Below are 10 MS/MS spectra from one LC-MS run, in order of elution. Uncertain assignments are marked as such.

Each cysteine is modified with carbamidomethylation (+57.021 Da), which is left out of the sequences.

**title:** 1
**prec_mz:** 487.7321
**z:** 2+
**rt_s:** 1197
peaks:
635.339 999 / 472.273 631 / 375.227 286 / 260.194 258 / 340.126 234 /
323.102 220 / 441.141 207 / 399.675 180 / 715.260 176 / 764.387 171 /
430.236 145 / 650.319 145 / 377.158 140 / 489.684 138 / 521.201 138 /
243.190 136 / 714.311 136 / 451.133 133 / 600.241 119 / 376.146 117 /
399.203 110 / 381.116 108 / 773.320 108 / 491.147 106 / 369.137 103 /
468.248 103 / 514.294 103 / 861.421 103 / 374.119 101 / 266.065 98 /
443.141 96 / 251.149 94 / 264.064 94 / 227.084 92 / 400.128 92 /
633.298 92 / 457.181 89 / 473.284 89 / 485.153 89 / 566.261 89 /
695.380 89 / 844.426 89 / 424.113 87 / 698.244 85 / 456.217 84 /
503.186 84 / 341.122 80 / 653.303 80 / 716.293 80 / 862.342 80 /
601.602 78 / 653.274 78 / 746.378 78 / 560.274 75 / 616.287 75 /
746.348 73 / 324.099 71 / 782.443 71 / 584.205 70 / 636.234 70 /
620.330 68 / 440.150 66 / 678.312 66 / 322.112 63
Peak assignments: 260.194 y2 +LK | 375.227 y3 +D | 472.273 y4 +P | 635.339 y5 +Y | 340.126 b3 +N[Ammonia-loss]NQ | 503.186 b4 +Y | 600.241 b5 +P | 715.260 b6 +D | 746.378 y6-NH3 | 322.112 b3-H2O | 323.102 b3-NH3 | 698.244 b6-NH3 | 376.146 int YPD
Peptide call: N[Ammonia-loss]NQYPDLK
Chance of being right: 0.20
Runners-up: NN[Ammonia-loss]QYPDLK [0.20]; NNQ[Ammonia-loss]YPDLK [0.10]; anything else [0.50]
Precursor neutral mass: 973.450 Da

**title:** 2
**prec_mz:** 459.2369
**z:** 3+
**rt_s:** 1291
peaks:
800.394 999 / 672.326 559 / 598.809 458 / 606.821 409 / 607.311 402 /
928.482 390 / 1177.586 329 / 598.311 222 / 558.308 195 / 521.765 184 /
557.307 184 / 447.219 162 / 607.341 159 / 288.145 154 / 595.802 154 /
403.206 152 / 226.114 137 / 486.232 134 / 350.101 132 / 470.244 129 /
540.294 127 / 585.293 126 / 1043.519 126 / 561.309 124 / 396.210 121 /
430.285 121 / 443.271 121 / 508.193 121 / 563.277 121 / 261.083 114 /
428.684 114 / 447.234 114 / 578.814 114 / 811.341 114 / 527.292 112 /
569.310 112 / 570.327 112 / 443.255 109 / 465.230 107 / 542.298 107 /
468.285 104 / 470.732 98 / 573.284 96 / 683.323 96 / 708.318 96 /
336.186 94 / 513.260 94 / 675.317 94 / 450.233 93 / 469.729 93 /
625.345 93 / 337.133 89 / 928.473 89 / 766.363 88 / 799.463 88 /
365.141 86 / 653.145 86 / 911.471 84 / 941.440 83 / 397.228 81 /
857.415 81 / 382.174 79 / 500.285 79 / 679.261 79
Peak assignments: 500.285 y4 | 557.307 y5 +G | 672.326 y6 +D | 800.394 y7 +Q | 928.482 y8 +K | 521.765 y9(2+) +N | 606.821 y11(2+) +GL | 911.471 y8-NH3 | 513.260 y9-NH3(2+) | 569.310 y10-H2O(2+) | 598.311 y11-NH3(2+) | 558.308 b5-H2O | 941.440 b9-H2O | 486.232 int NKQD
Peptide call: YGLNKQDGT[Dehydrated]ELR
Chance of being right: 0.65
Runners-up: YGLNKQDGTE[Dehydrated]LR [0.20]; anything else [0.15]
Precursor neutral mass: 1374.689 Da

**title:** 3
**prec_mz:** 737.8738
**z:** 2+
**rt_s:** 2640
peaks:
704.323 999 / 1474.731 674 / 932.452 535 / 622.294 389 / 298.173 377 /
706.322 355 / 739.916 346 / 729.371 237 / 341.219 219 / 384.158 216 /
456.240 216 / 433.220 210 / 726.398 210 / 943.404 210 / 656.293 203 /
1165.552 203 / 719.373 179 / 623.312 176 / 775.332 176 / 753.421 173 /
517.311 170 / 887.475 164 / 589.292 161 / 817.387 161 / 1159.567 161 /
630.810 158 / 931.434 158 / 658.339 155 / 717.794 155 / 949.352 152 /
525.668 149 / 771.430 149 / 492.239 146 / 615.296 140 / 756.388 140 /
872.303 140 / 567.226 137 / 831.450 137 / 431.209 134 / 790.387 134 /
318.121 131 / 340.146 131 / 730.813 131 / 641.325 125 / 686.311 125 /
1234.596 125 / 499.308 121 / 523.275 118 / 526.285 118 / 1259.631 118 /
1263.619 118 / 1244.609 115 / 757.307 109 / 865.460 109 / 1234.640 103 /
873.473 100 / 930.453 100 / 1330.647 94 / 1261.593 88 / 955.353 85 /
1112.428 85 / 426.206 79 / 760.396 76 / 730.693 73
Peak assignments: 589.292 y5 | 704.323 y6 +N[Deamidated] | 931.434 y8 +NL | 1159.567 y10 +DL | 630.810 y11(2+) +T | 431.209 b4 | 658.339 b6 +LN | 771.430 b7 +L | 686.311 y6-H2O | 622.294 y11-NH3(2+) | 298.173 b3-H2O | 526.285 b5-H2O | 641.325 b6-NH3 | 753.421 b7-H2O | 729.371 p-NH3(2+) | 1474.731 p | 341.219 int LNL
Peptide call: LTTDLNLN[Deamidated]ADQQK
Chance of being right: 0.90
Modified residues: deamidation on N8 | Precursor neutral mass: 1473.733 Da | Stretches of unproven order: L1-T2, A9-K13

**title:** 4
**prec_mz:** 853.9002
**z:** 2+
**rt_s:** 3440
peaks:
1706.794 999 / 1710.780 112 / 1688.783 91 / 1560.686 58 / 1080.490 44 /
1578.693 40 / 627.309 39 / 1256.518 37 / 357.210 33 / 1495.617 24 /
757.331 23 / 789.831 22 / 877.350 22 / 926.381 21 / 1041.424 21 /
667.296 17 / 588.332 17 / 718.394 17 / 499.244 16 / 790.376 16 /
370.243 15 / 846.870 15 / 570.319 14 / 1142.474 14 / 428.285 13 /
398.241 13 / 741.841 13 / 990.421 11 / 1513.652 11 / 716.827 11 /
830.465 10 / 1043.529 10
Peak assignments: 588.332 y5 | 830.465 y7 +IE | 1080.490 y9 +PD[Cation:Ca] | 398.241 b5 | 627.309 b7 +ND | 990.421 b10 +PD[Cation:Ca]I | 1560.686 b15 | 357.210 y3-H2O | 570.319 y5-H2O | 370.243 a5 | 1706.794 p
Peptide call: GAVGINDPDIEVNVEK, carrying a calcium ion in place of two protons (+37.947 Da) at an undetermined site
Chance of being right: 0.40
Runners-up: anything else [0.60]
Precursor neutral mass: 1705.786 Da

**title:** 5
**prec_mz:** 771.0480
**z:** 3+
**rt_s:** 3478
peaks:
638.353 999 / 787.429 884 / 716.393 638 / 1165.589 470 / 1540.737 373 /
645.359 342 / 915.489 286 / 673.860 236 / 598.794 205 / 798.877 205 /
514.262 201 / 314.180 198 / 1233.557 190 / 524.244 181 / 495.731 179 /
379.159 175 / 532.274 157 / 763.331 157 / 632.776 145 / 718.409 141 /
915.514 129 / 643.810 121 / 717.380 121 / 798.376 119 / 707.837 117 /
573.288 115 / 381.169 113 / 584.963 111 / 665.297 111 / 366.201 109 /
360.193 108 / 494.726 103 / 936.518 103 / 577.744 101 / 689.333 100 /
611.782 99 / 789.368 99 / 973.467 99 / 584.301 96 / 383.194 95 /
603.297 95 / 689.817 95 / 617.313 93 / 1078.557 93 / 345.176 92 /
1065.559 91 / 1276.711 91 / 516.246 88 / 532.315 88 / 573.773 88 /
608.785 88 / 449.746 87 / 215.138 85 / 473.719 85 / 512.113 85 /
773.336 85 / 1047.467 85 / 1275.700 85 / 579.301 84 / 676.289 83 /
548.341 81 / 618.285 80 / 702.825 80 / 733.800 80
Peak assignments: 532.274 y5 | 645.359 y6 +I | 716.393 y7 +A | 787.429 y8 +A | 915.489 y9 +Q | 1078.557 y10 +Y | 1165.589 y11 +S | 676.289 b6 | 763.331 b7 +S | 1047.467 b10 +LNG | 1233.557 b12 +VS | 514.262 y5-H2O | 314.180 y6-H2O(2+) | 379.159 int SYQ
Peptide call: YPGTEQSLNGVSYQAAIEAQGK
Chance of being right: 0.90
Modified residues: none | Precursor neutral mass: 2310.122 Da | Stretches of unproven order: Y1-Q6, L8-G10, E18-K22

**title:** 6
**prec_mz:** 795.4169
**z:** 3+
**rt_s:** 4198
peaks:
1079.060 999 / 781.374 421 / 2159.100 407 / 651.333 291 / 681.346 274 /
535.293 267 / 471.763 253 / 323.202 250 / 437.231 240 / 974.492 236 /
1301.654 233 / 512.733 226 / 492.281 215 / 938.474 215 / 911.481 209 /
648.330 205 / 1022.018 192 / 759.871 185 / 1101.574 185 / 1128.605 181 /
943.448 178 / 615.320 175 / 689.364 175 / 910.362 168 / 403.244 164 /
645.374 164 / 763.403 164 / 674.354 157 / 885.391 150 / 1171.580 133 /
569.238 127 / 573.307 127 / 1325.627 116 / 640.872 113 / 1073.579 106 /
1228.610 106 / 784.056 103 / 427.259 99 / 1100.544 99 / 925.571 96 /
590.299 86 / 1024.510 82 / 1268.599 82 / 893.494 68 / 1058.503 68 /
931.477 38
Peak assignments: 1058.503 y8 | 1171.580 y9 +L | 1228.610 y10 +G | 938.474 y16(2+) | 1079.060 y19(2+) +LPA | 1128.605 y20(2+) +V | 492.281 b5-NH3
Peptide call: QVLPAYKEVGAGLN[Deamidated]YTYNNLR
Chance of being right: 0.35
Runners-up: QVLPAYKEVGAGLNYTYN[Deamidated]NLR [0.30]; QVLPAYKEVGAGLNYTYNN[Deamidated]LR [0.20]; anything else [0.15]
Precursor neutral mass: 2383.229 Da

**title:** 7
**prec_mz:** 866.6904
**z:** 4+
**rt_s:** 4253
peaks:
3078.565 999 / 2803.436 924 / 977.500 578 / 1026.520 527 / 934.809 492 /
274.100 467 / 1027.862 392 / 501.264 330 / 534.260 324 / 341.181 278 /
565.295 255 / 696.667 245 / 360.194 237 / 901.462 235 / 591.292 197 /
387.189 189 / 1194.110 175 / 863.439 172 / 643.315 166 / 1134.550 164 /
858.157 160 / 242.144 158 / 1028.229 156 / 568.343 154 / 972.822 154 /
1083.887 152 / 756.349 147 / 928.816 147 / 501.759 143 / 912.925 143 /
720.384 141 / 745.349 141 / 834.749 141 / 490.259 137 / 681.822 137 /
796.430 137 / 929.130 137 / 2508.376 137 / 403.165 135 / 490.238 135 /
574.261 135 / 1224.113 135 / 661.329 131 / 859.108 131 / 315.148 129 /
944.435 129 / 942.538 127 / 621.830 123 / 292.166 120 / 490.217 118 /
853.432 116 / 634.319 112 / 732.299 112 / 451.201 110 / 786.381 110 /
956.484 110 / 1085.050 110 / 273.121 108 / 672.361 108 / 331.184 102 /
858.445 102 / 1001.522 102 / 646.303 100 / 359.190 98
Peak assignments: 591.292 y5 | 360.194 y6(2+) +K | 1001.522 y9 +PNA | 501.264 y9(2+) | 565.295 y10(2+) +Q | 621.830 y11(2+) +I | 720.384 y20(3+) | 1194.110 y22(2+) +ID | 796.430 y22(3+) | 834.749 y23(3+) +D | 858.445 y24(3+) +A | 934.809 y26(3+) +TQ | 977.500 y27(3+) +Q | 1026.520 y28(3+) +F | 274.100 b3 +TN[Deamidated]G | 387.189 b4 +I | 534.260 b5 +F | 912.925 b16(2+) | 574.261 y5-NH3 | 745.349 b7-H2O | 944.435 b9-H2O
Peptide call: TN[Deamidated]GIFQTQADIDNYKNAAGVVIQPNAKPGDFR
Chance of being right: 0.85
Runners-up: anything else [0.15]
Modified residues: deamidation on N2 | Precursor neutral mass: 3462.732 Da | Stretches of unproven order: T1-G3, T7-Q8, I11-D12, N13-N16, A17-V21, P24-A26, P28-R32

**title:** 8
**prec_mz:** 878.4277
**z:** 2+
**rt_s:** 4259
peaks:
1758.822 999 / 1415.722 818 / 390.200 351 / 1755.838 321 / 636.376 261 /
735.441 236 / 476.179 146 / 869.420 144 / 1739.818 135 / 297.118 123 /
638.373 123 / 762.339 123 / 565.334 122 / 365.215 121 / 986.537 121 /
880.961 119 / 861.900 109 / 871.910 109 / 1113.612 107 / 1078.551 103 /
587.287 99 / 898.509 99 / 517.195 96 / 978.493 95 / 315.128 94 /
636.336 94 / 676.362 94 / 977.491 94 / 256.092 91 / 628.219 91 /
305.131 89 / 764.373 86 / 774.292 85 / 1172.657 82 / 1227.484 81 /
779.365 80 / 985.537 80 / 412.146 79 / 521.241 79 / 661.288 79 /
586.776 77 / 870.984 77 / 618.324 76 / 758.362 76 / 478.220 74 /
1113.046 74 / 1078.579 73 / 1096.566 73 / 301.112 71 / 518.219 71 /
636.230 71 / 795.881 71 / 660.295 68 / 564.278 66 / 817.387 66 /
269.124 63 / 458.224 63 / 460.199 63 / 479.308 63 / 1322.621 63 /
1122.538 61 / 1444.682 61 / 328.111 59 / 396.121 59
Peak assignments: none made
Peptide call: unidentified
Precursor neutral mass: 1754.841 Da

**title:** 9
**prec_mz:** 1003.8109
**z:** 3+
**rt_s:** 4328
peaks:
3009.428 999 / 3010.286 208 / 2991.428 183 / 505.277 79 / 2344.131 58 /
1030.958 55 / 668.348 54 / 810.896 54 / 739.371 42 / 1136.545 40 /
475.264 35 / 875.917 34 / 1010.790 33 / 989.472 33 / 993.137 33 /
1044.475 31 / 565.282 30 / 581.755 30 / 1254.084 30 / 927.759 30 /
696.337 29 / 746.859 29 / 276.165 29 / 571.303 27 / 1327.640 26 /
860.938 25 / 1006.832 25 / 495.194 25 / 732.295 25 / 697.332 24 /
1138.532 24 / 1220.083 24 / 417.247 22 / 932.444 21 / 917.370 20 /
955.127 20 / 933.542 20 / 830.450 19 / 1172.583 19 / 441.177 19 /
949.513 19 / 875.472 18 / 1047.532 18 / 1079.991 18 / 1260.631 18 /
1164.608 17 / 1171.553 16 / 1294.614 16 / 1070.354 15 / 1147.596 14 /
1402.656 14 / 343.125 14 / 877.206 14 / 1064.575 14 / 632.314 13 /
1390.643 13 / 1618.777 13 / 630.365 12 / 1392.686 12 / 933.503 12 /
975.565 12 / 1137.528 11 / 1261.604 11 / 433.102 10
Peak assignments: 276.165 y2 +TR | 505.277 y4 +TQ | 668.348 y5 +Y | 739.371 y6 +A | 949.513 y8 +PL | 475.264 y8(2+) | 1164.608 y10 +TN | 1618.777 y14 | 495.194 b5 | 696.337 b13(2+) | 746.859 b14(2+) +T | 810.896 b15(2+) +Q | 1030.958 b19(2+) | 1171.553 b22(2+) +PLA | 1147.596 y10-NH3 | 1260.631 y11-H2O | 1261.604 y11-NH3 | 581.755 b11-NH3(2+) | 1294.614 b24-H2O(2+) | 3009.428 p | 441.177 int E[Dehydrated]NTN
Peptide call: DANGHYYGISTIVTQE[Dehydrated]NTNPLAYTQTR
Chance of being right: 0.25
Runners-up: DANGHYYGISTIVTQENT[Dehydrated]NPLAYTQTR [0.10]; anything else [0.65]
Precursor neutral mass: 3008.411 Da

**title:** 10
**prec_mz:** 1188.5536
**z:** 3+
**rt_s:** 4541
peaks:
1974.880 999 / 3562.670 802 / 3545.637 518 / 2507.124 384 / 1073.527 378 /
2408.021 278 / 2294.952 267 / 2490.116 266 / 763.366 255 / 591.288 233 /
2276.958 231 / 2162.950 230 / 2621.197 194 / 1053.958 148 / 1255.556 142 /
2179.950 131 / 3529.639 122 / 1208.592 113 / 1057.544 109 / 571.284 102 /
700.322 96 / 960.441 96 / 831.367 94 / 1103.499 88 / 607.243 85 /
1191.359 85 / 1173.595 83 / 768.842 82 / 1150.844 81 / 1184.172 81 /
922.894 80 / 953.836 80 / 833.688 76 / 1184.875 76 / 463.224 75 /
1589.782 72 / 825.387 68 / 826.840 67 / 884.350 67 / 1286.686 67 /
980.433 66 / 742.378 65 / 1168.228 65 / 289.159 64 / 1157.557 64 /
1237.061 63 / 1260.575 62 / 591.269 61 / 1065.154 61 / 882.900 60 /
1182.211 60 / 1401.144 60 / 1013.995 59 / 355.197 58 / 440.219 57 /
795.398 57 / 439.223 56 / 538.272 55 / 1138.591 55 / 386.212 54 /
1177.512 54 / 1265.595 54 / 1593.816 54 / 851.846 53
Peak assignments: 289.159 y3 +GGR | 463.224 y5 +SS | 591.288 y6 +Q | 763.366 y8 +TA | 768.842 y16(2+) | 2179.950 y22 | 2294.952 y23 +D | 2408.021 y24 +I | 2507.124 y25 +V | 571.284 b6 | 700.322 b7 +E | 831.367 b8 +M | 1057.544 b10 +LI | 2276.958 y23-H2O | 2490.116 y25-NH3 | 439.223 b5-H2O | 440.219 b5-NH3 | 1138.591 b11-H2O
Peptide call: AIGQSNEMLIVIDGM[Oxidation]PINN[Deamidated]GNNTNDGTTAQSSGGR
Chance of being right: 0.40
Runners-up: AIGQSNEMLIVIDGM[Oxidation]PINNGN[Deamidated]NTNDGTTAQSSGGR [0.10]; AIGQSNEMLIVIDGM[Oxidation]PINNGNN[Deamidated]TNDGTTAQSSGGR [0.10]; AIGQSNEMLIVIDGM[Oxidation]PIN[Deamidated]NGNNTNDGTTAQSSGGR [0.10]; anything else [0.30]
Precursor neutral mass: 3562.639 Da

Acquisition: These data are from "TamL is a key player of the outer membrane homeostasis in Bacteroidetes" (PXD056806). Sample origin: Flavobacterium johnsoniae. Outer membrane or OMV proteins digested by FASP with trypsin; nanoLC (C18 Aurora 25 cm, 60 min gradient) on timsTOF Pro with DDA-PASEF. Protease: trypsin. The data come from timsTOF Pro.